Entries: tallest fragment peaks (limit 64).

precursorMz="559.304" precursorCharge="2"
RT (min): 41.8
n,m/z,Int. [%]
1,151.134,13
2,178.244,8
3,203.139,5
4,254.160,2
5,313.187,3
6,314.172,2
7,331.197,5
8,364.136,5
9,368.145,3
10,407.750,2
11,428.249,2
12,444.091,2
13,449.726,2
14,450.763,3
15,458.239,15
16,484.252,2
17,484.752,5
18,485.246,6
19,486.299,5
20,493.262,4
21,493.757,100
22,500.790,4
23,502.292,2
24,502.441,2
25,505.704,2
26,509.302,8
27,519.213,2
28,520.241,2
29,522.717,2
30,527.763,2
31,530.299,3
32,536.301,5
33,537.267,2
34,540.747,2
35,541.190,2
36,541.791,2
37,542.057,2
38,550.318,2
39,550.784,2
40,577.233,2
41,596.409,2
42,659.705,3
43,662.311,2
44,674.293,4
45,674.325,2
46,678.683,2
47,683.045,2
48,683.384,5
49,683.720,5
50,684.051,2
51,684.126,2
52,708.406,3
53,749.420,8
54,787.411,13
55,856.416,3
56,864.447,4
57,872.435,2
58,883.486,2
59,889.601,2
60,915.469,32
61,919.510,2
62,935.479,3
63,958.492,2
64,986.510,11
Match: RPQYEIQAI
Confidence: 0.99
Modified residues: none; Formula: C50H80N14O15; Theoretical neutral mass: 1116.5928 Da; Explained intensity: 58%; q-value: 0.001; Protein: Protein THEMIS2 (THEMIS2, Q5TEJ8); Location: 205-213; Organism: Homo sapiens; Observed mass: 1116.593 Da
Peak annotations:
mz,ion
203.139,y2
254.160,b2
313.187,y3-H2O
314.172,y3-NH3
331.197,y3
449.726,b7-NH3++
458.239,b7++
484.752,b8-H2O++
485.246,b8-NH3++
493.757,b8++
674.325,b5
787.411,b6
864.447,y7
915.469,b7
986.510,b8

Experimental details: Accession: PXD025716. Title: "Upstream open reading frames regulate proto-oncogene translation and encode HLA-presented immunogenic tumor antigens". The sample was taken from Homo sapiens. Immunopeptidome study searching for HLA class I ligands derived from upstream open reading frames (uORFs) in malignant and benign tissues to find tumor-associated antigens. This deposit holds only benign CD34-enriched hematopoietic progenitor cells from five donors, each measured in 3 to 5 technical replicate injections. The sample: material: CD34-enriched hematopoietic progenitor cells from mobilized blood; clinical group: benign (no hematological malignancy); extract: HLA class I peptides (W6/32 immunoaffinity); method: nano-LC-MS/MS, Orbitrap Fusion Lumos, CID, positive. The peptides were measured without protease digestion. Peptide fragmentation: CID.